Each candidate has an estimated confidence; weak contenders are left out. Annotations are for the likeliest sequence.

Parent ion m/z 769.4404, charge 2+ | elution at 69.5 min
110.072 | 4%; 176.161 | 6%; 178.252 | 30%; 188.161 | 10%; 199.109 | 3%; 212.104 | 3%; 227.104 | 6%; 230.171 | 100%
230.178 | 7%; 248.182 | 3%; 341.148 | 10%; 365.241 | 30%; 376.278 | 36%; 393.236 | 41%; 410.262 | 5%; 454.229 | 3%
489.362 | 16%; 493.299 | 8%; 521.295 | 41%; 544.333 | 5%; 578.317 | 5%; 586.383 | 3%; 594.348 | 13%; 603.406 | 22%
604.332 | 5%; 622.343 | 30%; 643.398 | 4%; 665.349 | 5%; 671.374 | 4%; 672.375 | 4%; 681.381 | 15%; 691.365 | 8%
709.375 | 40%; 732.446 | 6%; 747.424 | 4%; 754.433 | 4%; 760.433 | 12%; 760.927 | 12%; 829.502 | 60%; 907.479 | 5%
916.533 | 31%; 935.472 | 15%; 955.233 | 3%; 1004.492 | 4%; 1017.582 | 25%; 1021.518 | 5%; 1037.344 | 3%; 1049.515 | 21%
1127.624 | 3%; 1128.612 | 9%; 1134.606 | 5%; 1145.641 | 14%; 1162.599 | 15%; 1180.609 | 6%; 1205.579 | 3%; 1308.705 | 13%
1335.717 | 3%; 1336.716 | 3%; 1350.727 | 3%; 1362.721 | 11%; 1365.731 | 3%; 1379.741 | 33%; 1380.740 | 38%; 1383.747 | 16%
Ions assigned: 199.109 int. PE-CO, 227.104 int. PE, 230.171 intact tag, 341.148 int. PEN, 365.241 a1, 376.278 y1, 393.236 b1, 454.229 int. PENL, 489.362 y2, 493.299 a2, 521.295 b2, 586.383 y3-NH3, 594.348 a3, 603.406 y3, 604.332 b3-H2O, 622.343 b3, 681.381 a4, 691.365 b4-H2O, 709.375 b4, 732.446 y4, 760.433 precursor-H2O²⁺, 760.927 precursor-NH3²⁺, 829.502 y5, 907.479 a6, 916.533 y6, 935.472 b6, 1017.582 y7, 1021.518 a7, 1049.515 b7, 1127.624 y8-H2O, 1128.612 y8-NH3, 1134.606 a8, 1145.641 y8, 1162.599 b8
Best match: (tmt)-YQTSPENLK(tmt) [99%]
Mods: a TMT 6/10/11-plex tag on the N-terminus and a TMT 6/10/11-plex tag on K9
Monoisotopic mass: 1536.8554 Da
Mass error: +7.1 ppm
Bond coverage: 8 of 8
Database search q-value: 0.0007
Organism: Desulfitobacterium hafniense
Order not fixed by the main ion series: none

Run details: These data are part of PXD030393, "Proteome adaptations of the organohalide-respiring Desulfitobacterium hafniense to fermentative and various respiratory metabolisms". The sample was prepared from Desulfitobacterium hafniense DCB-2. Recorded for this sample: strain: DCB-2; material: cells; extract: OFF-Gel peptide fraction; fraction: 08. The digest was prepared with trypsin. These are HCD spectra acquired on Orbitrap Fusion Lumos.